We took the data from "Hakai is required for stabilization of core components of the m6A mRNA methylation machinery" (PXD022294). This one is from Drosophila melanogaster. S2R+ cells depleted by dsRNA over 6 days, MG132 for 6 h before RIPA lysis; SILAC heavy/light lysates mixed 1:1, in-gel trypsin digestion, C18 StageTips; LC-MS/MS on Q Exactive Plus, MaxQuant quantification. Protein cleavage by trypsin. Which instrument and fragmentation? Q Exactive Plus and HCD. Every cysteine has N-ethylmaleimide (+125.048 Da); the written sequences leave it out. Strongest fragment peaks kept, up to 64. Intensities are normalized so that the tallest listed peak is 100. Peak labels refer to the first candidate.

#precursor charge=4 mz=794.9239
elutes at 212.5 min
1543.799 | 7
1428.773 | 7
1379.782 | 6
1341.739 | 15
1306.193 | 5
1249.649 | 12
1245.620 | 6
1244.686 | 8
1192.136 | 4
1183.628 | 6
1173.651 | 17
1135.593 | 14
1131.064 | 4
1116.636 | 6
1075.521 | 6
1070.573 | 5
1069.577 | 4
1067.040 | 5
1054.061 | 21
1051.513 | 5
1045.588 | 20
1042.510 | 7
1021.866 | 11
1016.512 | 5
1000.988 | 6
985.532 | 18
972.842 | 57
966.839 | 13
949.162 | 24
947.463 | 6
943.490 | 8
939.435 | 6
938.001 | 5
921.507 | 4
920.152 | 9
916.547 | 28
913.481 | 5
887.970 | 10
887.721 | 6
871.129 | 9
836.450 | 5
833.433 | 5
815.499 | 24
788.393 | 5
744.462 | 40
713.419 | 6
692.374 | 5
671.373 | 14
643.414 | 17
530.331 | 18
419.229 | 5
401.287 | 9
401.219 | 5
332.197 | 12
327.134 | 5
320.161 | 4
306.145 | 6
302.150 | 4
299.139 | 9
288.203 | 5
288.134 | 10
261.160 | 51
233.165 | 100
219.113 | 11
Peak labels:
* 288.203 = y2
* 401.287 = y3
* 530.331 = y4
* 643.414 = y5
* 744.462 = y6
* 815.499 = y7
* 916.547 = y8
* 1045.588 = y9
* 1116.636 = y10
* 1173.651 = y11
* 1244.686 = y12
* 1341.739 = y13
* 671.373 = y13++
* 1428.773 = y14
* 1543.799 = y15
* 836.450 = y16++
* 921.507 = y18++
* 985.532 = y20++
* 1054.061 = y21++
* 1135.593 = y22++
* 1192.136 = y23++
* 1249.649 = y24++
* 833.433 = y24+++
* 1306.193 = y25++
* 871.129 = y25+++
* 920.152 = y26+++
* 949.162 = y27+++
* 972.842 = y28+++
* 1021.866 = y29+++
* 261.160 = b2
* 332.197 = b3
* 419.229 = b4
* 1131.064 = b22++
* 1183.628 = y23-NH3++
* 401.219 = b4-H2O
* 233.165 = a2
* 219.113 = internal FA
* 288.134 = internal FAS-H2O
* 306.145 = internal FAS
Suggested sequence: LFASFIDLYHGAGLKDSPAGAETATLELLR [99%]
Calculated mass: 3175.6554 Da; Precursor mass error: +3.5 ppm; Share of listed intensity explained: 81%; Bond coverage: 26 of 29; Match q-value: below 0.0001; From protein: Phagocyte signaling-impaired protein (psidin, Q9VDQ7); Residues: 683-712; Organism: Drosophila melanogaster; Order taken from the database: G11-A12, G13-L14, L29-R30